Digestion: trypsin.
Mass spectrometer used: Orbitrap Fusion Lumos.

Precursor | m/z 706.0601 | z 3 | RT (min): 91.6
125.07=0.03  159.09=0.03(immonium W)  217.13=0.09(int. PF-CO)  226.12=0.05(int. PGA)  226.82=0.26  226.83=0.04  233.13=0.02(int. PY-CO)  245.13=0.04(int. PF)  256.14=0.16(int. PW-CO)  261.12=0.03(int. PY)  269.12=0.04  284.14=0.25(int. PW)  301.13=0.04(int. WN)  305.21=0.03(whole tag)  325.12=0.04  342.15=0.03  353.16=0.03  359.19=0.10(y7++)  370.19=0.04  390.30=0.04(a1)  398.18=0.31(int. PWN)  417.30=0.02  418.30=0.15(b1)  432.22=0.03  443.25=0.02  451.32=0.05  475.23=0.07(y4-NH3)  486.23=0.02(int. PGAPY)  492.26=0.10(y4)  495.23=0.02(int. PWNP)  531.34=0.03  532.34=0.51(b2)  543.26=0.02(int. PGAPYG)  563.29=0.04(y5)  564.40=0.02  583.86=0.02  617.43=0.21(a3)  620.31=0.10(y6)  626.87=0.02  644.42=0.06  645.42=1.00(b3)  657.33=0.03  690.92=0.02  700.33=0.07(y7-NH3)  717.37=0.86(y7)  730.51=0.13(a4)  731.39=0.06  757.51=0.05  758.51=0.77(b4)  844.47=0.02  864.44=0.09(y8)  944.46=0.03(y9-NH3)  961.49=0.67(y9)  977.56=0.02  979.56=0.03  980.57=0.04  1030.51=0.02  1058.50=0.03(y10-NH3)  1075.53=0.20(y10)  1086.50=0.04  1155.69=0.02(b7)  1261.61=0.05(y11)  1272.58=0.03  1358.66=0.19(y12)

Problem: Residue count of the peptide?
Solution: It contains 16 residues.

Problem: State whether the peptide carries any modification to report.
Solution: Yes, this peptide carries a TMTpro tag on the N-terminus.

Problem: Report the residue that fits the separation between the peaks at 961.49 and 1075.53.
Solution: The gap equals 114.04 and corresponds to asparagine (N), which has a residue mass of 114.04.

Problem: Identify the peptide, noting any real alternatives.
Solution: [TMTpro]-INLIPWNPFPGAPYGR
How sure: confident, 99%

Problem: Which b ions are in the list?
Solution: b1, b2, b3, b4 and b7.